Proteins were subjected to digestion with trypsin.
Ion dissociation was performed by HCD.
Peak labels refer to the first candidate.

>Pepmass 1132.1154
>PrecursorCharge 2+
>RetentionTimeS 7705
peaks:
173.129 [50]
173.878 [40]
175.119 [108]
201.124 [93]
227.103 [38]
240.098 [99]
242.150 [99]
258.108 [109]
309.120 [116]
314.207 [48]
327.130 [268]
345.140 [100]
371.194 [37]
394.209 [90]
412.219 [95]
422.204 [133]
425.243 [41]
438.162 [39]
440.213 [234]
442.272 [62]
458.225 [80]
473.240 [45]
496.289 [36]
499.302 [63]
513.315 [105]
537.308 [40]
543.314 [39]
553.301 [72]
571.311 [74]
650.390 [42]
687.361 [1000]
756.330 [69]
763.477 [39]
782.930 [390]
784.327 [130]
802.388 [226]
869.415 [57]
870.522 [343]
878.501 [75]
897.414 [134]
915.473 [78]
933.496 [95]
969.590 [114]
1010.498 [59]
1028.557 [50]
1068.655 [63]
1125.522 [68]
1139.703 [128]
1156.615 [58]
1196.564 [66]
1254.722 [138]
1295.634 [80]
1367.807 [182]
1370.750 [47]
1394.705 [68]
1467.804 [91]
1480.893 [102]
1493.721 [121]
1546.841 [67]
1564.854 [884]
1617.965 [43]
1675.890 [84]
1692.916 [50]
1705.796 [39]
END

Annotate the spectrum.
687.361 y7, 1564.854 y15, 782.930 y15++, 327.130 b3-H2O, 440.213 b4-H2O, 802.388 y8, 258.108 b2, 175.119 y1, 345.140 b3, 242.150 int LQ, 240.098 b2-H2O, 201.124 int SL, 1467.804 y14, 1675.890 y16-NH3, 458.225 b4, 915.473 y9, 571.311 b5, 553.301 b5-H2O, 1546.841 y15-H2O, 499.302 y5, 1156.615 y11, 173.129 int SL-CO, 1028.557 y10, 1692.916 y16, 314.207 int SLL, 1370.750 y13, 650.390 int PPTLQL, 537.308 int PPTLQ, 543.314 a5

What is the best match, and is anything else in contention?
EQSLLQPPTLQLLN(+0.98)GMGPLGR (0.99)

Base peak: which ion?
The ion y7 gives the peak at m/z 687.361; it corresponds to the last 7 residues (GMGPLGR), charge 1+.

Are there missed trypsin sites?
The peptide contains none.